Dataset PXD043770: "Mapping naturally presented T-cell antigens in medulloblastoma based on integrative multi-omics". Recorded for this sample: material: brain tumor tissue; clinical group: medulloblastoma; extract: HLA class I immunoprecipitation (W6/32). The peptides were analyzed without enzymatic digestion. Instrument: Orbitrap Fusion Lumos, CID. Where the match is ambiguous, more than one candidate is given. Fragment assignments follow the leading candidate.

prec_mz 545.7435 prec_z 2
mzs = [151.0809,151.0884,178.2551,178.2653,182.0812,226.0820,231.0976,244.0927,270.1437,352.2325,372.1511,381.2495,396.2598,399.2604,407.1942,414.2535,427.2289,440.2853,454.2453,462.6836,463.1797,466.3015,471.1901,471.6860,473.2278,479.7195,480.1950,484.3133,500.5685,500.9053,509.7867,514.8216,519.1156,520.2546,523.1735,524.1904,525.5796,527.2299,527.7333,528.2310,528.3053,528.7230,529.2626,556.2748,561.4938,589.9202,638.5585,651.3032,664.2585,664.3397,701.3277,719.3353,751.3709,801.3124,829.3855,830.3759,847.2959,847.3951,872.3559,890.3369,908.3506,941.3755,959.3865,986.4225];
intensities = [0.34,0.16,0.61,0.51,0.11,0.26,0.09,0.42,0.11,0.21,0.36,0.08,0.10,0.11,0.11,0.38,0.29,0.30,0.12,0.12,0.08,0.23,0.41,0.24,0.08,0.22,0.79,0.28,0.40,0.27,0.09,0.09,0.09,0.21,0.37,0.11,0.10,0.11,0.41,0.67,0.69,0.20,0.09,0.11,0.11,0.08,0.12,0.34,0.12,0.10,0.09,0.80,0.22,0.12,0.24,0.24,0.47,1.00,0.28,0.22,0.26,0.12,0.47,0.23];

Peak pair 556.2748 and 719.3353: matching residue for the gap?
Delta = 163.0605; match: tyrosine (Y) (residue mass 163.0633).

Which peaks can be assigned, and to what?
427.2289 = y4+, 556.2748 = y5+ +E, 719.3353 = y6+ +Y, 847.3951 = y7+ +Q, 244.0927 = b2+ +NE, 372.1511 = b3+ +Q, 664.2585 = b5+ +YE, 801.3124 = b6+ +H, 872.3559 = b7+ +A, 959.3865 = b8+ +S, 480.1950 = b8++, 701.3277 = y6-H2O+, 829.3855 = y7-H2O+, 830.3759 = y7-NH3+, 479.7195 = y8-H2O++, 226.0820 = b2-H2O+, 941.3755 = b8-H2O+, 471.1901 = b8-H2O++, 471.6860 = b8-NH3++

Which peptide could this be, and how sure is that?
NEQYEHASI
How sure: 0.99
Not ruled out: none close

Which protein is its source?
Caprin-1 (CAPRIN1, Q14444), residues 204 to 212.

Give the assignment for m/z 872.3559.
m/z 872.3559, ion b7+, the first 7 residues (NEQYEHA), charge 1+.